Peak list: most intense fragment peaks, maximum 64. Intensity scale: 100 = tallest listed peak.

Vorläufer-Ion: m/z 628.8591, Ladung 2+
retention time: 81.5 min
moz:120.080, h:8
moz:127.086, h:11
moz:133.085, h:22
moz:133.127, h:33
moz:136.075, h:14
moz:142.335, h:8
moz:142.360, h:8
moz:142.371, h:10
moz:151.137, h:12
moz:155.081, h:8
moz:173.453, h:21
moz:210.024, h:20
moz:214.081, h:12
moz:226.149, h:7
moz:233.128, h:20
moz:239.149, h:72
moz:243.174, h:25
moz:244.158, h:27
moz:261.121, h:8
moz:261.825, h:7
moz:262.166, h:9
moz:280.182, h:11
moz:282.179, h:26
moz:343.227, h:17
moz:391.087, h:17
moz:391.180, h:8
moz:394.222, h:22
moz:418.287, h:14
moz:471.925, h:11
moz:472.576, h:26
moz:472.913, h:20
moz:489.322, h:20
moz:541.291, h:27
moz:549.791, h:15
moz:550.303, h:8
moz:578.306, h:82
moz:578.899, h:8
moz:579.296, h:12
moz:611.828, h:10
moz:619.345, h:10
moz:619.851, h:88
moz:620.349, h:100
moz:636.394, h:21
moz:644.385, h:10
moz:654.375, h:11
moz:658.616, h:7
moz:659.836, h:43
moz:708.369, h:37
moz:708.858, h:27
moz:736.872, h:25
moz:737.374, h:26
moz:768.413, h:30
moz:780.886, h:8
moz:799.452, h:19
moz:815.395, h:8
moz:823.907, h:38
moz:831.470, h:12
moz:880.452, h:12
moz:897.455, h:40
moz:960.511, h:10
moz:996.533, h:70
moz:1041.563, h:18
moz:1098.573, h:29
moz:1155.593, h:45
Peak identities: {"151.137": "y1", "280.182": "y2", "394.222": "y3", "541.291": "y4", "654.375": "y5", "768.413": "y6", "897.455": "y7", "996.533": "y8", "133.127": "y1-18", "262.166": "y2-18", "880.452": "y7-17", "243.174": "b2-18", "244.158": "b2-17", "343.227": "b3-17", "960.511": "b8-17", "619.851": "prec-18^2", "620.349": "prec-17^2", "120.080": "F immonium"}
Best hit: QK[Label:2H(4)]VENLFNEK[Label:2H(4)]
Posterior probability: 99%
Competing matches: none in contention
Modifications: a SILAC label on K2 and a SILAC label on K10 | Formula: C55H81[2H]8N15O18 | Monoisotopic mass: 1255.7012 Da | Error: +1.9 ppm | Cleavages seen: 8 of 9 | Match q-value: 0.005 | Protein match: General transcription factor II-I (GTF2I, P78347) | Position in protein: 735-744 | Species: Homo sapiens | Stretches of unproven order: Q1-K2

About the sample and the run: Biological source: Homo sapiens. Recorded for this sample: strain: HEK293T; material: cells; extract: FLAG pull-down of PP7-tagged RNA. Digest: trypsin. Data were collected with HCD fragmentation on Orbitrap Fusion.